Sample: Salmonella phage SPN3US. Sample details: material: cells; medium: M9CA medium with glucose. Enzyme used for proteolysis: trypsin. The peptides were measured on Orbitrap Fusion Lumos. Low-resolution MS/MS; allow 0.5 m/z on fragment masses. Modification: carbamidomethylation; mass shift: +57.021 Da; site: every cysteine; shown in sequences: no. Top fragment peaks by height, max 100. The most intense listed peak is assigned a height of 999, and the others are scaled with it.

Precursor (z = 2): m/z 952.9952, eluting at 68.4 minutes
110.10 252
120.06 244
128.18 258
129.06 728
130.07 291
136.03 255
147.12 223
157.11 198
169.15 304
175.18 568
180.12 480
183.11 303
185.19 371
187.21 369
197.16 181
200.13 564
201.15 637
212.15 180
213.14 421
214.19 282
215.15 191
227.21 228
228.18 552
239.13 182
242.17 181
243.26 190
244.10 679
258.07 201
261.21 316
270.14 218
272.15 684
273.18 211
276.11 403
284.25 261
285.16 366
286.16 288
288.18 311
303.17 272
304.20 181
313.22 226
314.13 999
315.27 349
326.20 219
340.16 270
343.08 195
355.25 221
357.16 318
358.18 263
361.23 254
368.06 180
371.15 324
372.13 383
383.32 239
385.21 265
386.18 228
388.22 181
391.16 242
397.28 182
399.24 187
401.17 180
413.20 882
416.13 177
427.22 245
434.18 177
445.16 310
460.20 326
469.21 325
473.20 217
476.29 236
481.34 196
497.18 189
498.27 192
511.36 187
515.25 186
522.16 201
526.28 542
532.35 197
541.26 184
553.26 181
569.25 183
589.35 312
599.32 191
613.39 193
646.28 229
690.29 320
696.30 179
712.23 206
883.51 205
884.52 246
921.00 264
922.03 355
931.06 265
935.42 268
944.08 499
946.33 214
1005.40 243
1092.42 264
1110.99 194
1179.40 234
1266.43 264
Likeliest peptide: AEIVILSSSSDLTEAQNK (0.99)
Molecular formula: C80H137N21O32
Backbone bonds with an ion: 13 of 17
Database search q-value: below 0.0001
Protein's organism: Salmonella phage
Neutral mass: 1903.976 Da
Residues the ladder does not order: A1-E2, S10-L12, A15-Q16
Peak identities: b3 = 314.13, b4 = 413.20, y1-H2O = 129.06, b2 = 201.15, b5 = 526.28, p-H2O^2 = 944.08, y4 = 460.20, y3-H2O = 371.15, y6 = 690.29, y2 = 261.21, y5 = 589.35, b2-H2O = 183.11, a4 = 385.21, y10 = 1092.42, y12 = 1266.43, y9 = 1005.40, y11 = 1179.40, y1 = 147.12, a5 = 498.27